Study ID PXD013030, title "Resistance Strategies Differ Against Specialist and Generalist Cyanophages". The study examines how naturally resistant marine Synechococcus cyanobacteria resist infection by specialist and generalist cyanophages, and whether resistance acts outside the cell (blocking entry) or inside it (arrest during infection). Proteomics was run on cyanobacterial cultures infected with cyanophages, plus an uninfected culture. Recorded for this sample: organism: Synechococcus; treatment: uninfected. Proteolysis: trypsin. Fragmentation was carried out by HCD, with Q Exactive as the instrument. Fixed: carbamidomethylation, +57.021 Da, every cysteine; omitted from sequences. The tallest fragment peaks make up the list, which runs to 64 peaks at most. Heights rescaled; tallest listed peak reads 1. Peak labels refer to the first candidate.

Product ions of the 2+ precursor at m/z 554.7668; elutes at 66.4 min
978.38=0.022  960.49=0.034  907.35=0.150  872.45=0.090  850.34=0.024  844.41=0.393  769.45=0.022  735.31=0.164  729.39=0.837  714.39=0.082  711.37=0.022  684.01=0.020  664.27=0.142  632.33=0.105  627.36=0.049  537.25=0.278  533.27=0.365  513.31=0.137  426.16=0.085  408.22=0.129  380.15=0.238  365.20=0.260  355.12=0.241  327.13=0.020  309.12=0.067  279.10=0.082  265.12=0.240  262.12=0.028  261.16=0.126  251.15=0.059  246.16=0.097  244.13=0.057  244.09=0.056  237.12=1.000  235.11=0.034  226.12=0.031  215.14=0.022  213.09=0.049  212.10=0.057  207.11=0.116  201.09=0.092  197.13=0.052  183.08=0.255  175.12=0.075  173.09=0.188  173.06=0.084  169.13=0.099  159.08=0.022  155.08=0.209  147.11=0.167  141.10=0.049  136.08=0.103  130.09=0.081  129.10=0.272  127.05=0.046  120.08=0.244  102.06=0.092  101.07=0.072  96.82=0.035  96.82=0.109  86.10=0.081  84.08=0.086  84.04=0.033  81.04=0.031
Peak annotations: 175.12 is y1 +R | 246.16 is y2 +A | 533.27 is y5 +GTE | 632.33 is y6 +V | 729.39 is y7 +P | 365.20 is y7^2 | 844.41 is y8 +D | 265.12 is b2 +TY | 380.15 is b3 +D | 711.37 is y7-H2O | 237.12 is a2 | 159.08 is internal-GT | 169.13 is internal-PV-CO | 173.09 is internal-EA-CO | 183.08 is internal-EA-H2O | 197.13 is internal-PV | 201.09 is internal-EA | 213.09 is internal-DP | 279.10 is internal-YD | 84.04 is E-H2O immonium | 102.06 is E immonium | 136.08 is Y immonium
Proposed peptide: TYDPVGTEAR (0.99)
Monoisotopic mass: 1107.5197 Da; Precursor error: -0.5 ppm; Explained intensity: 55%; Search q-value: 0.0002